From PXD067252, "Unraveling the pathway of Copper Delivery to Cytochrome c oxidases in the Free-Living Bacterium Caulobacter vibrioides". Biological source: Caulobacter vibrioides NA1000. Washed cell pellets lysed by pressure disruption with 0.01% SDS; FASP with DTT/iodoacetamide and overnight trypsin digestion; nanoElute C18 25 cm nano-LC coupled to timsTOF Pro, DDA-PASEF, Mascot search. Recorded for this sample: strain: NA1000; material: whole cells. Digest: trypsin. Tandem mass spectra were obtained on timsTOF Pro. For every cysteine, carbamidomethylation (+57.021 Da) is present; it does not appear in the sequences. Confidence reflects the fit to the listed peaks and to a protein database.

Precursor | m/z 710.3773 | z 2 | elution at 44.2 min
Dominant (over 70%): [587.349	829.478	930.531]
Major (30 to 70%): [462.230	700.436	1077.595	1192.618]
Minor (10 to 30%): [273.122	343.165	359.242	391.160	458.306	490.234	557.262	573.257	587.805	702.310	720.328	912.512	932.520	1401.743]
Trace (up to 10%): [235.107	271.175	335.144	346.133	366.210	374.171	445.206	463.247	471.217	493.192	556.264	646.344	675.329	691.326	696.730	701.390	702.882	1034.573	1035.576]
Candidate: AGVDFTELEVALR
Estimated probability: 0.99
Modifications: none
Molecular formula: C63H102N16O21
Bond coverage: 9 of 12
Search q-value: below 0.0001
Protein: Glutathione S-transferase (CCNA_02569, A0A0H3CA44)
Precursor neutral mass: 1418.740 Da
Residues whose order the peaks leave open: A1-G2, A11-R13
Fragment assignments:
y3: 359.242
y4: 458.306
y5: 587.349
y6: 700.436
y7: 829.478
y8: 930.531
y9: 1077.595
y10: 1192.618
y11 2+: 646.344
b4: 343.165
b5: 490.234
b7: 720.328
y2-NH3: 271.175
y8-H2O: 912.512
y10-H2O 2+: 587.805
b6-H2O: 573.257
b7-H2O: 702.310
internal DFTE: 493.192